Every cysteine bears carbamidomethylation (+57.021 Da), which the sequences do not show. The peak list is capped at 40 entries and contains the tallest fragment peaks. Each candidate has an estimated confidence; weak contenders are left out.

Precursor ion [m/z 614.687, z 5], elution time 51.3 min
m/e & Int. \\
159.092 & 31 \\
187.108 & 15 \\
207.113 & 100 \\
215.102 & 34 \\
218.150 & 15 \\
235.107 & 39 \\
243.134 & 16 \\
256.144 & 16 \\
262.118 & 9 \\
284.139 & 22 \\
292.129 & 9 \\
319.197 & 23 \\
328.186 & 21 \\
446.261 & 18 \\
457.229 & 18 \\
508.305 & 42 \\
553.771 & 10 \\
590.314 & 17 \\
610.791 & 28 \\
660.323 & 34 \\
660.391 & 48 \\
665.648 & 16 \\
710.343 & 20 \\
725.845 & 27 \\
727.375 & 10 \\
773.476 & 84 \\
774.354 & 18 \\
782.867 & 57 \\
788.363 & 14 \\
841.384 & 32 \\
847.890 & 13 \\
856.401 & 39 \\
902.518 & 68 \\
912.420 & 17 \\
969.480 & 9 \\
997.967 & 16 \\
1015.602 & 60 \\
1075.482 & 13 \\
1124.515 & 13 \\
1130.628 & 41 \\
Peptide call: YAGVWMHVMPWFNMVNHNQHGVDTAK
Conf.: 0.99
PTMs: none
Monoisotopic mass: 3068.3996 Da
Bonds covered: 14 of 25
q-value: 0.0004
Neutral mass: 3068.399 Da
Order not fixed by the main ion series: Y1-A2, V4-M9, P10-W11, N18-Q19, G21-D23, A25-K26
Matched peaks:
a2: 207.113
y14^2: 782.867
b2: 235.107
y15^2: 856.401
y12^2: 660.323
int. VD: 215.102
imm W: 159.092
y11^2: 610.791
y13^2: 725.845
y3: 319.197
int. PW: 284.139
y7-NH3: 710.343
y14-NH3^2: 774.354
y6: 590.314
y17^2: 997.967
y17^3: 665.648
int. PW-CO: 256.144
y2: 218.150
int. VD-CO: 187.108
y15-NH3^2: 847.890
b9: 1075.482
y7: 727.375
y10^2: 553.771
int. FN: 262.118
b3: 292.129
y9: 969.480

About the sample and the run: The enzyme used for digestion was trypsin. Note that the data were acquired on Q Exactive HF with HCD fragmentation.